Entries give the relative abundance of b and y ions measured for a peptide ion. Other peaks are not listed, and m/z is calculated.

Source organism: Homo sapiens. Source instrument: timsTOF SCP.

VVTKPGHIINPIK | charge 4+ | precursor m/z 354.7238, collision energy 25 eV
357.250 47 y3
417.763 50 y7++
446.274 100 y8++
471.293 36 y4
473.298 58 b9++
494.801 83 y9++
584.377 91 y5
697.461 78 y6
719.420 62 b7
988.594 30 y9

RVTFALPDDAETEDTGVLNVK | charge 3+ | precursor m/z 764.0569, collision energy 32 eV
246.181 12 y2
357.224 37 b3
360.224 77 y3
473.308 79 y4
504.293 45 b4
508.264 56 b9++
538.285 79 y10++
543.783 56 b10++
572.377 49 y5
575.330 96 b5
602.806 84 y11++
608.304 100 b11++
629.398 53 y6
658.828 75 b12++
688.414 74 b6
695.838 49 y13++
723.349 50 b13++
730.446 25 y7
801.878 47 y15++
831.386 21 b15++
845.473 40 y8
859.897 33 b16++
900.494 26 b8
909.431 37 b17++
965.973 58 b18++
974.515 51 y9
1015.521 54 b9
1072.529 52 b20++
1075.563 5 y10
1086.558 25 b10
1215.600 26 b11

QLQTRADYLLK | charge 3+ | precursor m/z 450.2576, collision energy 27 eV
260.197 69 y2
373.281 30 y3
439.758 61 y7++
490.282 100 y8++
536.344 49 y4
554.311 92 y9++
601.830 74 b10++
610.854 68 y10++
698.394 35 b6
813.421 47 b7
1089.569 47 b9

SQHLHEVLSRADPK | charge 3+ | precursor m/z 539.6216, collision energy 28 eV
244.166 43 y2
302.154 78 b5++
353.157 61 b3
359.193 25 y3
466.241 61 b4
576.312 73 y10++
586.331 75 y5
603.300 61 b5
632.854 41 y11++
687.350 100 b12++
701.383 64 y12++
831.411 38 b7